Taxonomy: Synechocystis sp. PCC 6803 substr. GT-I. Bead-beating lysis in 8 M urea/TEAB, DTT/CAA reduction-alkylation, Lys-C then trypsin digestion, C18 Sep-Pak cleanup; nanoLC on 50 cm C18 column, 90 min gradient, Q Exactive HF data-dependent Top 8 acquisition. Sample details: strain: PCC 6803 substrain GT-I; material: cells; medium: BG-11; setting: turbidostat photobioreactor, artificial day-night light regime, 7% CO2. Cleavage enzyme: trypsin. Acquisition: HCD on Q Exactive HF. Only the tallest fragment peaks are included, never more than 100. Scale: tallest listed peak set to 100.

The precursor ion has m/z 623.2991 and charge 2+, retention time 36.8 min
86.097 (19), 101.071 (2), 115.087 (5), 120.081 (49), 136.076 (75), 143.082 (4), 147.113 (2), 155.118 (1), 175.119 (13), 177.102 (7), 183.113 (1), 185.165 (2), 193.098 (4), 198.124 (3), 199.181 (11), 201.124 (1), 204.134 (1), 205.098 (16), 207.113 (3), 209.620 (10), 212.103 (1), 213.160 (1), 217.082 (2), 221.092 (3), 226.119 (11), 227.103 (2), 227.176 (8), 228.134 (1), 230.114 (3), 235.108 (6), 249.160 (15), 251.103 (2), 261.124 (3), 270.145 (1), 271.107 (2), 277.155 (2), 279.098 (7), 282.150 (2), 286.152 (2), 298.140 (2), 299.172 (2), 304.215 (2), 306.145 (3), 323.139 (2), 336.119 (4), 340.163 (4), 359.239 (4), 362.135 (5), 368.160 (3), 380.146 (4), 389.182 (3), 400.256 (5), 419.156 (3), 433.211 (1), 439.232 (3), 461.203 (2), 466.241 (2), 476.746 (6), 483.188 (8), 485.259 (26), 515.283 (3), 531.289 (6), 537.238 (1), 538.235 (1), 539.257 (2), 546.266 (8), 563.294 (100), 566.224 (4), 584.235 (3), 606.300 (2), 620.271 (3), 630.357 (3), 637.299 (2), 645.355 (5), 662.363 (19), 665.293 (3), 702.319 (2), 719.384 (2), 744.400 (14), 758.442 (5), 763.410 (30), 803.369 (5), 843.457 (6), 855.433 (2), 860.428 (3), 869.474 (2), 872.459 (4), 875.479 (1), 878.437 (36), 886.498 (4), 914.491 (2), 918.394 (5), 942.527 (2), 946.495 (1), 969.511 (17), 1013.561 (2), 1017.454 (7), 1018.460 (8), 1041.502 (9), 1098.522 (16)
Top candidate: FGYDTVPYQR (confidence 0.99)
Formula: C58H80N14O17; Calculated monoisotopic mass: 1244.5826 Da; Mass error: +0.9 ppm; Cleavages seen: 8 of 9; Termini: one end was not made by the enzyme
Peak identities: imm(Q) 101.07; imm(F) 120.08; imm(Y) 136.08; y1 175.12; a2 177.10; TV-H2O internal 183.11; GY-CO internal 193.10; TV internal 201.12; b2 205.10; DT internal 217.08; GY internal 221.09; YD-CO internal 251.10; PY internal 261.12; YD internal 279.10; y2-NH3 286.15; GYD internal 336.12; a3 340.16; YDT-H2O internal 362.14; b3 368.16; YDT internal 380.15; PYQ internal 389.18; y3 466.24; b4 483.19; y4-NH3 546.27; y4 563.29; b5-H2O 566.22; b5 584.24; y5 662.36; b6-H2O 665.29; y6 763.41; y7-H2O 860.43; y7 878.44; y8 1041.50; y9 1098.52